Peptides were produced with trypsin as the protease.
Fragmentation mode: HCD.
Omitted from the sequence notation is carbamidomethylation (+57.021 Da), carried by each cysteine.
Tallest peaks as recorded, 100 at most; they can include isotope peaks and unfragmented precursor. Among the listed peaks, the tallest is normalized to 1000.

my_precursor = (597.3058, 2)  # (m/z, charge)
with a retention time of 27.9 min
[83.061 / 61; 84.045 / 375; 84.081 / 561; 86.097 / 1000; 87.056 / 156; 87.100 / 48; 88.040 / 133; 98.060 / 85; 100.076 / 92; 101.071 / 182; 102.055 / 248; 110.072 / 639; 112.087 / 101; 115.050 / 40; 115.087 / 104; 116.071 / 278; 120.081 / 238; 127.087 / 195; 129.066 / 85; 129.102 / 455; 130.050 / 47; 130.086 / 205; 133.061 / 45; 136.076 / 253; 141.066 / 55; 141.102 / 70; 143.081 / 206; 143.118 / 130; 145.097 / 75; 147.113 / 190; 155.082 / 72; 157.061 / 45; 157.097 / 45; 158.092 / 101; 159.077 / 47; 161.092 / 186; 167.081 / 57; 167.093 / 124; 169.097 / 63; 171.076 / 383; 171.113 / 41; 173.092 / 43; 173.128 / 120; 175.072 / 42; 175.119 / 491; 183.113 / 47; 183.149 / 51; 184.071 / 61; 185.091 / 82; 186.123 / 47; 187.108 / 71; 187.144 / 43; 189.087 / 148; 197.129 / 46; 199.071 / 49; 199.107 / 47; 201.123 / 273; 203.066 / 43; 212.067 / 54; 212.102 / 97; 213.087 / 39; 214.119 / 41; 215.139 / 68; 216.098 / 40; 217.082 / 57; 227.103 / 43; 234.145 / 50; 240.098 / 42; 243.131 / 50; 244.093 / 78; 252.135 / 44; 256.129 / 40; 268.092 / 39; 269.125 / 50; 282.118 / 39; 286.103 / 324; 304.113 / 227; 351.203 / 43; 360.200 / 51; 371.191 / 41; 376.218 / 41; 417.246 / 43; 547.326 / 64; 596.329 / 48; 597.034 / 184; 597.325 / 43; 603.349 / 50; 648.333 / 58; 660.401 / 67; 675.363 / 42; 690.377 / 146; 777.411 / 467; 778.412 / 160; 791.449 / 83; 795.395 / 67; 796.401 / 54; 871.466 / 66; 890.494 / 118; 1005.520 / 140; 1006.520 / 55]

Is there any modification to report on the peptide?
None.

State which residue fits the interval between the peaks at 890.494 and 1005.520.
The match is aspartate (D): gap 115.026, residue mass 115.027.

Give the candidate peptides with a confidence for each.
STDISSSVLER
Match confidence: firm, 99%
Also possible: none found

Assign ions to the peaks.
y1 +R at 175.119 | y3 +LE at 417.246 | y5 +SV at 603.349 | y6 +S at 690.377 | y7 +S at 777.411 | y8 +I at 890.494 | y9 +D at 1005.520 | b2 +ST at 189.087 | b3 +D at 304.113 | y1-NH3 at 158.092 | b2-H2O at 171.076 | b3-H2O at 286.103 | a2 at 161.092 | E-H2O immonium at 84.045 | L/I immonium at 86.097 | D immonium at 88.040 | E immonium at 102.055 | R-NH3 immonium at 112.087 | L/I immonium isotope at 87.100 | y7 isotope at 778.412 | y9 isotope at 1006.520

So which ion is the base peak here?
m/z: 86.097 | Ion: L/I immonium | Description: the immonium ion of leucine or isoleucine

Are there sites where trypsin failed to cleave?
There are none.

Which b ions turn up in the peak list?
b2 and b3.

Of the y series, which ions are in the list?
y1, y3, y5, y6, y7, y8 and y9.